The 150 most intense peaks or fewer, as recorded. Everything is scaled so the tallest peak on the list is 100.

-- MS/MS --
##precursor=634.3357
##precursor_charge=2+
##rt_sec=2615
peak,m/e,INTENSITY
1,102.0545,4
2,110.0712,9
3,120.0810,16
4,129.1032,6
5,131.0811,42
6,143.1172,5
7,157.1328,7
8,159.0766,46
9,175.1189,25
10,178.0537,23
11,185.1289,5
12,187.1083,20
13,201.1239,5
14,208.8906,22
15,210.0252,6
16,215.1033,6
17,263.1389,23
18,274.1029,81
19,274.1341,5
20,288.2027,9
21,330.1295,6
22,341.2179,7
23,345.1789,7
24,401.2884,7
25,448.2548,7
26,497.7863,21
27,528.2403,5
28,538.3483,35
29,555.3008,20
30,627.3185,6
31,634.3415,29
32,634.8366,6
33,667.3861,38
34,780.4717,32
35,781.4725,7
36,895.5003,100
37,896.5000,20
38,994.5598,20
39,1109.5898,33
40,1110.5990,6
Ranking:
- SADVDLEHLLR, high
Mass error: +0.0 ppm | Bonds covered: 9 of 10 | Protein match: Porphobilinogen deaminase (hemC, A0A9R0NQZ3) | Location: 196-206 | Protein's organism: Amycolatopsis mediterranei | Neutral mass: 1266.657 Da
Marked peaks: imm(E) = 102.0545 | imm(H) = 110.0712 | a(2) = 131.0811 | b(2) = 159.0766 | y(1) = 175.1189 | internal DV-CO = 187.1083 | internal DV = 215.1033 | b(3) = 274.1029 | y(2) = 288.2027 | internal DVD = 330.1295 | y(3) = 401.2884 | y(7)(2+) = 448.2548 | y(8)(2+) = 497.7863 | y(4) = 538.3483 | y(9)(2+) = 555.3008 | y(5) = 667.3861 | y(6) = 780.4717 | y(6) isotope = 781.4725 | y(7) = 895.5003 | y(7) isotope = 896.5000 | y(8) = 994.5598 | y(9) = 1109.5898 | y(9) isotope = 1110.5990

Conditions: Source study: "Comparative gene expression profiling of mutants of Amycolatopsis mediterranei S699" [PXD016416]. Species of origin: Amycolatopsis mediterranei S699. Experimental condition: material: cells. Digestion was done with trypsin. The instrument in this experiment was Q Exactive.